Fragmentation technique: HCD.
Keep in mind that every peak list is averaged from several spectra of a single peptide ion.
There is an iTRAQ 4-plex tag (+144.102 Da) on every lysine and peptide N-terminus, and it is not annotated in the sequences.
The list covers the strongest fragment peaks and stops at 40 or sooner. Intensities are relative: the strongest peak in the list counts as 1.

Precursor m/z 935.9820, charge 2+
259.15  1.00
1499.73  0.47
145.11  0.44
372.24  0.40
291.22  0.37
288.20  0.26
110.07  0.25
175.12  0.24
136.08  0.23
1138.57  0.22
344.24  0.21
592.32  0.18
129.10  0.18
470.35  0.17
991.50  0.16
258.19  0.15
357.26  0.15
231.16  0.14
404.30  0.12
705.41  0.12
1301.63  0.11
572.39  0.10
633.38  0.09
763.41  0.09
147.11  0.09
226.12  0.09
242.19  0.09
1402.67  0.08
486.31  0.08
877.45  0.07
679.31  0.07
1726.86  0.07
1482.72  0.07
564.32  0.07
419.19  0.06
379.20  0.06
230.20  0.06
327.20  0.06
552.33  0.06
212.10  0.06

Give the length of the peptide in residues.
The peptide has 14 residues.

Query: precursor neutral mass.
1869.949 Da. Working: subtract the proton mass 1.00728 from the m/z, then multiply by 2.

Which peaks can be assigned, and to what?
175.12 y1 +R
288.20 y2 +L
564.32 y4 +FE
763.41 y6 +AQ
877.45 y7 +N
991.50 y8 +N
1138.57 y9 +F
1301.63 y10 +Y
1402.67 y11 +T
1499.73 y12 +P
259.15 b1 +N
372.24 b2 +L
1482.72 y12-NH3
552.33 b4-H2O
231.16 a1
344.24 a2
136.08 Imm-Y
145.11 intact tag

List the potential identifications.
* NLPTYFNNAQFELR, probability 0.99